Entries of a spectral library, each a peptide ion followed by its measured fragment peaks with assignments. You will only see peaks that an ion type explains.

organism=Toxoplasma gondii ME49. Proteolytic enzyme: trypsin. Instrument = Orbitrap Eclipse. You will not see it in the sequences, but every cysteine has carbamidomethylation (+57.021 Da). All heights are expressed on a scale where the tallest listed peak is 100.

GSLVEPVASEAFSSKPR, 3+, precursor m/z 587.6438
120.081 15 Imm-F
175.119 27 y1
240.134 63 b3-H2O
258.146 19 b3
272.172 22 y2
339.204 39 b4-H2O
461.251 20 y8^2+
540.278 25 y10^2+
574.335 30 y5
638.340 100 y12^2+
693.853 46 y13-H2O^2+
702.857 17 y13^2+
721.397 34 y6
792.436 48 y7
921.474 29 y8
990.502 20 y9-H2O
1008.509 52 y9
1079.546 92 y10
1178.611 19 y11
Assignment confidence: 99%

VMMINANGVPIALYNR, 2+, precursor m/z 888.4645
136.076 10 Imm-Y
175.119 9 y1
203.121 10 a2
231.116 30 b2
359.174 6 internal MIN
362.156 14 b3
452.227 12 y3
829.452 6 y7-NH3
846.485 100 y7
945.553 10 y8
1002.571 22 y9
1099.600 6 y10-NH3
1116.616 37 y10
1187.652 24 y11
1284.674 11 y12-NH3
1301.700 49 y12
1414.784 11 y13
1545.822 6 y14
Assignment confidence: 90%

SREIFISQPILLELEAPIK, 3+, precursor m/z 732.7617
120.080 24 Imm-F
129.102 6 y1-H2O
130.086 6 y1-NH3
147.112 9 y1
183.149 45 internal PI-CO
199.180 6 internal IL-CO
201.123 6 internal IS
211.144 27 internal PI
215.140 7 internal EI-CO
216.098 11 internal SQ
227.176 8 internal IL
233.165 5 internal IF-CO
243.135 11 internal EI
260.197 4 y2
261.162 5 internal IF
324.229 14 internal PIL
356.217 5 internal LLE
357.250 42 y3
373.713 5 b6^2+
408.227 4 b7-H2O^2+
417.232 5 b7^2+
428.287 31 y4
469.303 4 internal ILLE
472.256 8 b8-H2O^2+
481.254 5 b8^2+
486.271 8 b4
529.786 14 b9^2+
557.328 17 y5
566.355 4 internal PILLE
618.386 8 y11^2+
633.337 40 b5
670.414 24 y6
718.426 8 a6
746.421 34 b6
799.456 47 y7
805.455 5 a7
815.441 19 b7-H2O
833.450 22 b7
912.542 54 y8
933.517 28 a8
943.493 8 b8-H2O
961.511 100 b8
1025.624 58 y9
1138.704 11 y10
1143.651 9 a10
1171.647 20 b10
1235.766 46 y11
1256.744 5 a11
1284.727 11 b11
Assignment confidence: 99%

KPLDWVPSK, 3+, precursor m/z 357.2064
84.081 55 Imm-K-NH3
86.096 16 Imm-L/I
101.107 4 a1
129.102 44 y1-H2O
130.086 23 y1-NH3
147.113 41 y1
157.097 20 y3-H2O^2+
159.092 26 Imm-W
166.103 18 y3^2+
183.150 15 internal PL-CO
185.093 17 internal PS
209.129 4 b2-NH3
211.145 11 internal PL
216.135 20 y2-H2O
226.156 14 b2
234.146 84 y2
274.119 3 internal DW-CO
302.115 3 internal DW
313.188 11 y3-H2O
321.230 17 b3-H2O
326.172 43 internal PLD
331.199 100 y3
339.240 21 b3
436.257 10 b4-H2O
437.243 5 b4-NH3
454.268 24 b4
512.251 12 internal PLDW
612.352 10 a5
622.336 8 b5-H2O
623.325 4 b5-NH3
640.347 57 b5
Assignment confidence: 99%

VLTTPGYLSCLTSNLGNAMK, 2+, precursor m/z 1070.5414
129.102 11 y1-H2O
136.075 11 Imm-Y
147.113 7 y1
155.081 15 internal PG
185.165 32 a2
197.129 7 internal LT-H2O
199.107 5 internal TP
213.160 35 b2
215.139 7 internal LT
238.119 6 internal TPG-H2O
256.130 8 internal TPG
278.154 9 y2
296.198 28 b3-H2O
314.209 11 b3
318.146 30 internal PGY
349.192 7 y3
397.246 19 b4-H2O
431.230 16 internal PGYL
463.233 6 y4
518.261 6 internal PGYLS
520.257 28 y5
633.339 14 y6
678.290 5 internal PGYLSC
747.385 16 y7
817.395 5 y8-NH3
834.418 27 y8
854.418 9 y16-H2O^2+
863.422 53 y16^2+
913.943 9 y17^2+
918.436 6 y9-NH3
935.465 44 y9
1048.547 23 y10
1191.556 5 y11-NH3
1208.581 30 y11
1277.607 9 y12-H2O
1278.577 6 y12-NH3
1295.613 85 y12
1408.696 49 y13
1571.761 10 y14
1628.782 18 y15
1708.798 11 y16-NH3
1725.831 100 y16
Assignment confidence: 99%

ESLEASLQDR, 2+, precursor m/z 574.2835
84.044 6 Imm-E-H2O
86.096 38 Imm-L/I
101.070 5 Imm-Q
102.055 13 a1
158.091 3 y1-NH3
173.129 11 internal SL-CO
175.119 27 y1
189.087 6 a2
199.071 17 b2-H2O
201.123 9 internal SL
215.138 8 internal LE-CO
217.082 9 b2
242.150 7 internal LQ
243.134 16 internal LE
290.146 5 y2
312.156 19 b3-H2O
418.206 13 y3
441.203 6 b4-H2O
444.209 5 internal SLQD
531.290 17 y4
618.322 62 y5
689.360 100 y6
800.395 21 y7-H2O
818.402 69 y7
931.488 22 y8
Assignment confidence: 99%